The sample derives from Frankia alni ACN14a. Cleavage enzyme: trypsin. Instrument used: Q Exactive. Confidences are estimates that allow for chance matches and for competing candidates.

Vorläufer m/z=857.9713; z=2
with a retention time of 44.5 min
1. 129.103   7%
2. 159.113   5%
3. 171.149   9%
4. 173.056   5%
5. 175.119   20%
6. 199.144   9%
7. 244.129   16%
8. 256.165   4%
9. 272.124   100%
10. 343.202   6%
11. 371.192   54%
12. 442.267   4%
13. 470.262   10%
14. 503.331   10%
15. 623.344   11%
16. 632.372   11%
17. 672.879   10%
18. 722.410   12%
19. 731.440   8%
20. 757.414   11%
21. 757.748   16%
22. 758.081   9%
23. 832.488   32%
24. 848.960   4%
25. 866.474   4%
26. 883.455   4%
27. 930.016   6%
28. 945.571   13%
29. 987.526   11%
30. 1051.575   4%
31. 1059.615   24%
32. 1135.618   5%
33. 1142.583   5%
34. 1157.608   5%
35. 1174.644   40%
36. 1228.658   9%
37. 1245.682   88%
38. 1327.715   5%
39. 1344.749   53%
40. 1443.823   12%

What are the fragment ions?
175.12 -> y1 +R; 503.33 -> y4 +SLK; 632.37 -> y5 +E; 731.44 -> y6 +V; 832.49 -> y7 +T; 945.57 -> y8 +L; 1059.62 -> y9 +N; 1174.64 -> y10 +D; 1245.68 -> y11 +A; 623.34 -> y11++; 1344.75 -> y12 +V; 672.88 -> y12++; 1443.82 -> y13 +V; 722.41 -> y13++; 173.06 -> b2 +DG; 272.12 -> b3 +V; 371.19 -> b4 +V; 470.26 -> b5 +V; 883.46 -> b9; 1157.61 -> y10-NH3; 1228.66 -> y11-NH3; 1327.72 -> y12-NH3; 244.13 -> a3; 442.27 -> a5; 848.96 -> parent-H2O++; 171.15 -> int(VV-CO); 199.14 -> int(VV); 256.17 -> int(GVV)

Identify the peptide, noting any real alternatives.
DGVVVADNLTVESLKR
P(correct): 99%